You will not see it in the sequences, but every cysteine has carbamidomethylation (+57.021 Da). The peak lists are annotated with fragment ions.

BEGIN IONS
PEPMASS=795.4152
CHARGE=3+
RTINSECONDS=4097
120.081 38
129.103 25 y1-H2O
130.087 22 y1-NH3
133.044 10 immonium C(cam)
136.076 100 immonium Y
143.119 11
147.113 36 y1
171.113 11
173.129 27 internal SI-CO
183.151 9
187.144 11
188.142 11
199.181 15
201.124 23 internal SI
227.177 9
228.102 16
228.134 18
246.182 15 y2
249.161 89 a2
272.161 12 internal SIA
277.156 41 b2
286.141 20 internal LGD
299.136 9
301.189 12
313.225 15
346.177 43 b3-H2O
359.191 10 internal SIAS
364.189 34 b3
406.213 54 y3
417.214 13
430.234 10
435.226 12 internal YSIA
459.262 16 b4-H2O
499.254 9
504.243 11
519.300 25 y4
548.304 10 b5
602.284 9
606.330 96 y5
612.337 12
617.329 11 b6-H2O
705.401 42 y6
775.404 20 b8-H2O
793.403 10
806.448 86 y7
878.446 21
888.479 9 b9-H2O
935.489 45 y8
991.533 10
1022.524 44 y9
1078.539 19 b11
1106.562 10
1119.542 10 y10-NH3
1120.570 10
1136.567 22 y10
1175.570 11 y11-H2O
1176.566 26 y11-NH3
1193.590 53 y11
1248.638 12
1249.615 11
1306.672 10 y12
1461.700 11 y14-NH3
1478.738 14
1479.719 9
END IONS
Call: LYSIASSALGDLGNSETVSLCVK
Confidence: very high, 99%
Chemical formula: C102H170N26O37S
Monoisotopic mass: 2383.1941 Da
Mass error: +12.4 ppm
Intensity explained: 76%
Bonds covered: 15 of 22
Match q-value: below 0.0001
Measured neutral mass: 2383.224 Da
Residues whose order the peaks leave open: L1-Y2, I4-A5, S6-D11
Another precursor seems to contribute: IGGIAADLPYGWIDK (2+, m/z 794.92): 171.113 -> b2 | 228.134 -> b3 | 878.446 -> y7 | 991.533 -> y8 | 1106.562 -> y9 | 1248.638 -> y11

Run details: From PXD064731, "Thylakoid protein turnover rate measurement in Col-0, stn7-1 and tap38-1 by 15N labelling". The biological material was derived from Arabidopsis thaliana. Sample details: strain: Col-0; genotype: wild type; treatment: 15N metabolic labelling. The digestion used trypsin. How were the spectra acquired? On Orbitrap Exploris 240, using HCD.